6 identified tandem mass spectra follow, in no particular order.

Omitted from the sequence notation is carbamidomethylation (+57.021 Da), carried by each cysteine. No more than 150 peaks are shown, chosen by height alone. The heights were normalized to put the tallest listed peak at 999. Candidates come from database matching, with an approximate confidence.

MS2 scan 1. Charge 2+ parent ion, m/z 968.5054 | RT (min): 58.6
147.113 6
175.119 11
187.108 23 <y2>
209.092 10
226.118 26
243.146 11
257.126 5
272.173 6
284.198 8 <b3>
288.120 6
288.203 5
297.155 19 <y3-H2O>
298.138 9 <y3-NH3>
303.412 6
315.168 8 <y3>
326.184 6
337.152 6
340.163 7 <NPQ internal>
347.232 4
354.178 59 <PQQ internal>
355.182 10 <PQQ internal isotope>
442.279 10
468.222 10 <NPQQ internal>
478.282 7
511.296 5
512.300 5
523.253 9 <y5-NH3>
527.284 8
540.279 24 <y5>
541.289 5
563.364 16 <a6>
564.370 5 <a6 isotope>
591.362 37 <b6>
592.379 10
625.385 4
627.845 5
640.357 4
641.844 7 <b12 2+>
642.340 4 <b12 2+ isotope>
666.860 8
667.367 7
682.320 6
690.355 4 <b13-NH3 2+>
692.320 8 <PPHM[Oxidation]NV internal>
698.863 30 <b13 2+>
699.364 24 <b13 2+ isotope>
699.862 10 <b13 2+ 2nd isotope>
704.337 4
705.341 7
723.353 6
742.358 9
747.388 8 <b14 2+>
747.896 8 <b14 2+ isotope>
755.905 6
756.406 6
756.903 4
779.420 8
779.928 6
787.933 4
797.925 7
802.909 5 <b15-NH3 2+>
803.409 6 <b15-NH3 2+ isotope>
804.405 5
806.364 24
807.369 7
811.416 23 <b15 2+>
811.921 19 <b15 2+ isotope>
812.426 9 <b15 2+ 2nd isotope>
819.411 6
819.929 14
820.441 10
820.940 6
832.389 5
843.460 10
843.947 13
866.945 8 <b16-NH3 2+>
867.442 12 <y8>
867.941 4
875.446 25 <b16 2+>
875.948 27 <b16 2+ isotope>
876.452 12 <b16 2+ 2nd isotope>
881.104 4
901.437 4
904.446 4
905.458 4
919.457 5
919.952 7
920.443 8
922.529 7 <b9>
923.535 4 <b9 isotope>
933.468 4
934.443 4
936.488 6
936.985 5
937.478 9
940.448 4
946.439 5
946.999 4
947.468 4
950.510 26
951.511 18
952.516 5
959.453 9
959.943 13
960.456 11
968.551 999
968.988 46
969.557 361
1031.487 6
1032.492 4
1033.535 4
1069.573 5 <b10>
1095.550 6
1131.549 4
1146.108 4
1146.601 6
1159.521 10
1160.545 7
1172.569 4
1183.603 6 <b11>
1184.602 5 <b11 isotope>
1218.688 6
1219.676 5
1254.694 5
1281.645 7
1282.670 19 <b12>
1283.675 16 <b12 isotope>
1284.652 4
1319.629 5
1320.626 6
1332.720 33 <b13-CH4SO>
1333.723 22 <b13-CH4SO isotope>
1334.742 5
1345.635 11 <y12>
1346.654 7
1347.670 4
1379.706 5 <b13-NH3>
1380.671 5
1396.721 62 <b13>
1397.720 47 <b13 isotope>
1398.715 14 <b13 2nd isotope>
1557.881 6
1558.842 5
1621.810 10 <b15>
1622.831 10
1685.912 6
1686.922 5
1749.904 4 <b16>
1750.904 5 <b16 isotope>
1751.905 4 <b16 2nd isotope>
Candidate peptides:
* IGLLGHPPHM[Oxidation]NVNPQQPA (firm)

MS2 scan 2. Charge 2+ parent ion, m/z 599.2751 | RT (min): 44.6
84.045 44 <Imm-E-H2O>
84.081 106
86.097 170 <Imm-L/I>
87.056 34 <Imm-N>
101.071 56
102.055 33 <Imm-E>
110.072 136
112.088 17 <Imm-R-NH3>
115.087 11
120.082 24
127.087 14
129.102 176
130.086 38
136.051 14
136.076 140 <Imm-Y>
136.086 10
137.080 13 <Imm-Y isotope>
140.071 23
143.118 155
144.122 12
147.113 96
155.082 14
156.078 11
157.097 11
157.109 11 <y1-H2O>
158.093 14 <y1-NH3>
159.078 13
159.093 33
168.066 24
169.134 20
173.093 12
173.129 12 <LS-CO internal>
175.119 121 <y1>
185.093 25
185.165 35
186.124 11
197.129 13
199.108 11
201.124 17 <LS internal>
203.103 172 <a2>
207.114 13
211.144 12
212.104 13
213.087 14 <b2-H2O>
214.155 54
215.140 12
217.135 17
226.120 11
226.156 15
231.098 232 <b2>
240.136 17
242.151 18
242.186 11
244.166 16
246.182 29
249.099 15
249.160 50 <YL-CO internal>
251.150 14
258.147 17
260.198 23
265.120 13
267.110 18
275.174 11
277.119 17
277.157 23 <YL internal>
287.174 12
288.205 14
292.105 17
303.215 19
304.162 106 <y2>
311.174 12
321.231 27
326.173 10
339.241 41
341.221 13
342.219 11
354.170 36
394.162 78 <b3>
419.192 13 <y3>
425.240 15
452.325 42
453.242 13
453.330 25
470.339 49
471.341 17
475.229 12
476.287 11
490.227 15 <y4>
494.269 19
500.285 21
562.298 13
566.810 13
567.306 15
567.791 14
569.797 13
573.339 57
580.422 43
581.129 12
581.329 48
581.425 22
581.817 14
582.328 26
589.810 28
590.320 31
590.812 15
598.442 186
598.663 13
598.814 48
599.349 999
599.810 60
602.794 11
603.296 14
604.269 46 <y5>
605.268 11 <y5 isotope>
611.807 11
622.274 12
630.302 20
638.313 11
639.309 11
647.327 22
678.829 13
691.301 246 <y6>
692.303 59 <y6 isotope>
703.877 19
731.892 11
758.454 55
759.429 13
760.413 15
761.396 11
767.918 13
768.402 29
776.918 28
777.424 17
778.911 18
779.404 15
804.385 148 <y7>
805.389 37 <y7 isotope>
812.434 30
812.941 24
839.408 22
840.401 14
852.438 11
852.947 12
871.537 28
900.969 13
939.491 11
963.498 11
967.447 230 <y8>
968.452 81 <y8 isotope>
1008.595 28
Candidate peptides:
* TEYLSNADER (firm)

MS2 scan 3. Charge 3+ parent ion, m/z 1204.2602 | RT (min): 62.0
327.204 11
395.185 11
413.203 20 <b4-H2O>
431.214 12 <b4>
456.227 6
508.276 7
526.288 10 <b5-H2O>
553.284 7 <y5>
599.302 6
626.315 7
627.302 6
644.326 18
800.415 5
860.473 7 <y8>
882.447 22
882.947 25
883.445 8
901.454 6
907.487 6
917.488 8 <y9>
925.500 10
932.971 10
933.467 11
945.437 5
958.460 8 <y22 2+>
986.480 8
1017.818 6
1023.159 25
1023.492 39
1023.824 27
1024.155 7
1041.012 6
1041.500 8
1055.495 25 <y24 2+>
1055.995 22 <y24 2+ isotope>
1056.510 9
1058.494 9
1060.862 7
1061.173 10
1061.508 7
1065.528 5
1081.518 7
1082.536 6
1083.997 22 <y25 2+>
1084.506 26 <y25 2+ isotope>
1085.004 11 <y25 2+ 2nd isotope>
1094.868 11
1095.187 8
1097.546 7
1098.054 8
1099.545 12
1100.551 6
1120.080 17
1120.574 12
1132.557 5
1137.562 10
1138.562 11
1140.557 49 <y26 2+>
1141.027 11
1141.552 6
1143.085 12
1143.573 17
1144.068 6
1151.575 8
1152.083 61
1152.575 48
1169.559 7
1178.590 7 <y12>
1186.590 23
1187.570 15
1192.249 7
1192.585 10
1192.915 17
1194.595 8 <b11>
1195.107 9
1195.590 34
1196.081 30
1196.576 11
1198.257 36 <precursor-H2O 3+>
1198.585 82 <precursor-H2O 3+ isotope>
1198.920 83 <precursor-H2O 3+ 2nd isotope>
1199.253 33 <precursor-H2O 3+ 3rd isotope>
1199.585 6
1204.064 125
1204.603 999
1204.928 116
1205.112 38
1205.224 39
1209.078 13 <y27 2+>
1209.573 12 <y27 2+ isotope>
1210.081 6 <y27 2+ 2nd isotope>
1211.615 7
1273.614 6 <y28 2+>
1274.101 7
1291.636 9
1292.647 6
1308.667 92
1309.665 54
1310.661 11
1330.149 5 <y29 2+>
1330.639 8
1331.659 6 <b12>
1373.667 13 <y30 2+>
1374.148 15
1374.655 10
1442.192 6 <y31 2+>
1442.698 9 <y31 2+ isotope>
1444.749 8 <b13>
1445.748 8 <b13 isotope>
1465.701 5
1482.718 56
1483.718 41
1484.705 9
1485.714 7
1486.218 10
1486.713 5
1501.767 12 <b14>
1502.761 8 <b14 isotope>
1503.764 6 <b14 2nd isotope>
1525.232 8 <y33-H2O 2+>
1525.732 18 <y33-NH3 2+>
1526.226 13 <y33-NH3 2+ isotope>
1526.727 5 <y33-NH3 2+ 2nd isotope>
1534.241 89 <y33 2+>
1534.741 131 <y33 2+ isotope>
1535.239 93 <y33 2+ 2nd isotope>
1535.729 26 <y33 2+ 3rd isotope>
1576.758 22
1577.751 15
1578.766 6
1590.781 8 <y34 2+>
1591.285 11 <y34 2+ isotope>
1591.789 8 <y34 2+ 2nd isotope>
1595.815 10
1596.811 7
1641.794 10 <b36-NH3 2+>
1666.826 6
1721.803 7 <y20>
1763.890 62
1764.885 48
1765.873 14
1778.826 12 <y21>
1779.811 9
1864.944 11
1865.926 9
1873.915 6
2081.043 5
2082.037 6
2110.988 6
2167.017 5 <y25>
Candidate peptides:
* ESLTLPSHSLEHLGPPHGGGGGGGSNSSSGPPLGPSHR (good)

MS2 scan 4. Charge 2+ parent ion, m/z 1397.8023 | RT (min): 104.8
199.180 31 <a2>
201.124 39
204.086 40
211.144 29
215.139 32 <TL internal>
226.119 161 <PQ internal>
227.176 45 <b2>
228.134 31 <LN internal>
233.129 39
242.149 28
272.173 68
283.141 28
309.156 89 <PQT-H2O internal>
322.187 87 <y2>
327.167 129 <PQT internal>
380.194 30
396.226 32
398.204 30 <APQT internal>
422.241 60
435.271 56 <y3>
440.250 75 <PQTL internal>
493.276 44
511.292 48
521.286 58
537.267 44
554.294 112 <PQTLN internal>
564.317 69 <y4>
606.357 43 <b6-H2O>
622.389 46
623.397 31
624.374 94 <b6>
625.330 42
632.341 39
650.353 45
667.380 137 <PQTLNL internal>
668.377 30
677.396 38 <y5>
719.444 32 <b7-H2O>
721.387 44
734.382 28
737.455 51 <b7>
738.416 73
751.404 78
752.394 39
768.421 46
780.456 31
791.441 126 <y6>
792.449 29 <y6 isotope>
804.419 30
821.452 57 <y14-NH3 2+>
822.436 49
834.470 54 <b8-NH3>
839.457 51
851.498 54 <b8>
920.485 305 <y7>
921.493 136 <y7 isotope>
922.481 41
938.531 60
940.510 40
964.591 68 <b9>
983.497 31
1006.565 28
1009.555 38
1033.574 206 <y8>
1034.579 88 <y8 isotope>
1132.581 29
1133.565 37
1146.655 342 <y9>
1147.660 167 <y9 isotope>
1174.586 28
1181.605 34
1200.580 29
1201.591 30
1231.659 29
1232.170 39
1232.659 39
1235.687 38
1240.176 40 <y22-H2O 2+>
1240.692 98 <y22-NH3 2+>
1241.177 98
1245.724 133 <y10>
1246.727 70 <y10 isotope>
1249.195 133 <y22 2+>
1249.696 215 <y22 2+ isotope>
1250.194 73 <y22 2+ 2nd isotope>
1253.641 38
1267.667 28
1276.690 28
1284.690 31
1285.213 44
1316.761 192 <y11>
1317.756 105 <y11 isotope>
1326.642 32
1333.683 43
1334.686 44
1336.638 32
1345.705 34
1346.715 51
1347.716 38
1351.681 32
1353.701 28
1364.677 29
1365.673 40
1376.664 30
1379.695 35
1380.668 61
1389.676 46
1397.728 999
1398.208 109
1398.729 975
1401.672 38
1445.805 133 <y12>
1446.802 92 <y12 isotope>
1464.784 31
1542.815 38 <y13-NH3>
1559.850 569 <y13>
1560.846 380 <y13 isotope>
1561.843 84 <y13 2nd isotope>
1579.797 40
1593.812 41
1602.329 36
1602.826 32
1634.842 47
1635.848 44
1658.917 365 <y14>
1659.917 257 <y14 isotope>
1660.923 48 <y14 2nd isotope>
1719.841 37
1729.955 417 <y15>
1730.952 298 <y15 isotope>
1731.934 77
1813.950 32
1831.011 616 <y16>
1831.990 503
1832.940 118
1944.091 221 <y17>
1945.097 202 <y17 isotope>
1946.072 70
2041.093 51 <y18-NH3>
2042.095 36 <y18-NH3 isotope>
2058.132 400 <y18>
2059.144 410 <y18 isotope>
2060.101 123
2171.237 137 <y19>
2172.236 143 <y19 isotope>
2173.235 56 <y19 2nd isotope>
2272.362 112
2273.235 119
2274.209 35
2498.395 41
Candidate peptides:
* LIAPQTLNLTAVNEAVLIENLEIFR (firm)

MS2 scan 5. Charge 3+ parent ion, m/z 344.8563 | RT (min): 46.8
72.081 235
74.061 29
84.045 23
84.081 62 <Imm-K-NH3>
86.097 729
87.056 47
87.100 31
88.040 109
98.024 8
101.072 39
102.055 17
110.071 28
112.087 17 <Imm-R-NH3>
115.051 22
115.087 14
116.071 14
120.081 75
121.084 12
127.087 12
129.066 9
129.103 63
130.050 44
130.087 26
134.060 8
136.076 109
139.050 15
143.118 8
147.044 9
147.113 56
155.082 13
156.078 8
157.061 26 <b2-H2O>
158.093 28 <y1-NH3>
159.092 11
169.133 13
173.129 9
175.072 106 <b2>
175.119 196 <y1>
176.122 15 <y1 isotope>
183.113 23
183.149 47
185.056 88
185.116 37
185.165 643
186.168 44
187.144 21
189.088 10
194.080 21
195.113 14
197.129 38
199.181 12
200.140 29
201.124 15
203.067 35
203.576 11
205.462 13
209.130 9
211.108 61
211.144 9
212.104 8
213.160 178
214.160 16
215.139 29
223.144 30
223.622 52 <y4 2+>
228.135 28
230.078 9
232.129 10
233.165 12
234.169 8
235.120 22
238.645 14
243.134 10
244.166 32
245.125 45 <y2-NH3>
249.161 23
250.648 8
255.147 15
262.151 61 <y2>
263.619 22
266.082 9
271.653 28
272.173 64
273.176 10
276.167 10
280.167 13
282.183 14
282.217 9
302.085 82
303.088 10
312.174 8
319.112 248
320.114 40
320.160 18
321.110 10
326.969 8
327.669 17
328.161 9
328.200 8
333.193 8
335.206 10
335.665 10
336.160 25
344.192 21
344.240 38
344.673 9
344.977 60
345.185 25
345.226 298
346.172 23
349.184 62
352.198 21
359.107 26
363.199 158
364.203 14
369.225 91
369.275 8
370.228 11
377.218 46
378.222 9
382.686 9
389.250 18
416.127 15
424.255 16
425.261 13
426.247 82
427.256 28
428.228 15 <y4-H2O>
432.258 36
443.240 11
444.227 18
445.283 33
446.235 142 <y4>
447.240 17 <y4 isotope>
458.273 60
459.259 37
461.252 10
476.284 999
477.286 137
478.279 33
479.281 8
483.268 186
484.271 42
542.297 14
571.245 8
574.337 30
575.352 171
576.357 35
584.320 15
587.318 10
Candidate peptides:
* SSKRGASPSR (good)

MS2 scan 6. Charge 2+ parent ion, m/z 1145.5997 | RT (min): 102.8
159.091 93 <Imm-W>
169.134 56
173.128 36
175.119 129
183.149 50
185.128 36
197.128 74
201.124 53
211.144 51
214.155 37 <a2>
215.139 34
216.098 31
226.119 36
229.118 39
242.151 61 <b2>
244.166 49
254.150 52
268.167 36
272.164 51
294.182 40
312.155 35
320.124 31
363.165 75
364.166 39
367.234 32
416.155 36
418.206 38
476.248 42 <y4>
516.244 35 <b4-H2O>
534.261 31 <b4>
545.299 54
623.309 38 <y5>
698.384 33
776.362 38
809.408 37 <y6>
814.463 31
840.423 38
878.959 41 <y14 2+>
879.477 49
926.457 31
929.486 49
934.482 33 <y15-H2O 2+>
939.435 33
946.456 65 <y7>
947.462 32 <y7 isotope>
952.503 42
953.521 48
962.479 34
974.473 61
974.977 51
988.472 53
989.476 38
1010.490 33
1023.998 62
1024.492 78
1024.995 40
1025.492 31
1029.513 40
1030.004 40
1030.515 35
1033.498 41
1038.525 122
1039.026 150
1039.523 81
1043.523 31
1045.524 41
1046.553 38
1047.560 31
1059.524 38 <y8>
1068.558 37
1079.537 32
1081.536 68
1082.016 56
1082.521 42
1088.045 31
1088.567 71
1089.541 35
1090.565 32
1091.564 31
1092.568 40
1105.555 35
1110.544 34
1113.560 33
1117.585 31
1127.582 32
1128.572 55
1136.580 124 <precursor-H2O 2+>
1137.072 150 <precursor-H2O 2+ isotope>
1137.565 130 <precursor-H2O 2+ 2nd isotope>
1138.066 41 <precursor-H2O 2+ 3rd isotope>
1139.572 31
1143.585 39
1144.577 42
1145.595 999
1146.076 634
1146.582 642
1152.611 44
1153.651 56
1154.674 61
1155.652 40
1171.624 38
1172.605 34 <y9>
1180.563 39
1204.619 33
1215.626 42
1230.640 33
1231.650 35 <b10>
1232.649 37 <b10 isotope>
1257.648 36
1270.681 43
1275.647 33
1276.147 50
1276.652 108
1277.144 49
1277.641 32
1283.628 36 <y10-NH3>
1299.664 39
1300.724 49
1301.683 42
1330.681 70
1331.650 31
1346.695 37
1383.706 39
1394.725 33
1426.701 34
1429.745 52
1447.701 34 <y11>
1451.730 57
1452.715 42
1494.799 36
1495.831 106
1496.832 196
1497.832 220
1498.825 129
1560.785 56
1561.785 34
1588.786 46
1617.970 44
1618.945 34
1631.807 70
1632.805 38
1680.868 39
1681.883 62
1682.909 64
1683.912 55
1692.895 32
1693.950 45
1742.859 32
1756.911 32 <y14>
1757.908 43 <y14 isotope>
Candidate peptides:
* QLYEPLVM[Oxidation]QLIHWFTNNK (good)

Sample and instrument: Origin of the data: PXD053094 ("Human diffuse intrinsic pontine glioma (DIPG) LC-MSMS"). Species of origin: Homo sapiens. The sample: material: anti-Flag immunoprecipitate from whole-cell lysate; extract: Flag affinity pull-down, SDS-PAGE gel bands. Proteins were proteolysed with trypsin. MS2 spectra: HCD, acquired on Q Exactive HF.